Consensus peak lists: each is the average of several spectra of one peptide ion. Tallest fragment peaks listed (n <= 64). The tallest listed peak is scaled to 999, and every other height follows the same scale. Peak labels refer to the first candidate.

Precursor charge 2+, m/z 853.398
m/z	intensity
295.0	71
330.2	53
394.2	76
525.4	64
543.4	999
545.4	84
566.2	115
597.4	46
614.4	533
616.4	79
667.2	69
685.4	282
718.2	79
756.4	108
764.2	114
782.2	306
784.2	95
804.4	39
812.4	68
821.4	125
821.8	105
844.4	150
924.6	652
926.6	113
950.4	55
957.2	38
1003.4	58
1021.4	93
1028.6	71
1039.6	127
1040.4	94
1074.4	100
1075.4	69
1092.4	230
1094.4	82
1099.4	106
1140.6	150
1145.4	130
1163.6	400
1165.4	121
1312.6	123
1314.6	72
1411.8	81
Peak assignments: 543.4 [y(5)] | 614.4 [y(6)] | 685.4 [y(7)] | 756.4 [y(8)] | 924.6 [y(10)] | 1039.6 [y(11)] | 1140.6 [y(12)] | 1312.6 [y(14)] | 1411.8 [y(15)] | 295.0 [b(2)] | 394.2 [b(3)] | 566.2 [b(5)] | 667.2 [b(6)] | 782.2 [b(7)] | 950.4 [b(9)] | 1021.4 [b(10)] | 1092.4 [b(11)] | 1163.6 [b(12)] | 525.4 [y(5)-H2O] | 597.4 [y(6)-NH3] | 764.2 [b(7)-H2O] | 1003.4 [b(10)-H2O] | 1074.4 [b(11)-H2O] | 1145.4 [b(12)-H2O] | 844.4 [precursor-H2O^2] | 1040.4 [y(11) iso1] | 1075.4 [b(11)-H2O iso1]
Leading candidate: M[+15.9949]M[+15.9949]VGDTDPAAAAPGTIR
ID confidence: 99%
Monoisotopic mass: 1704.7811 Da

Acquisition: Material from Danio rerio was analysed. How were the ions fragmented? By CID. Fragment masses are of low resolution, good to about 0.5 m/z.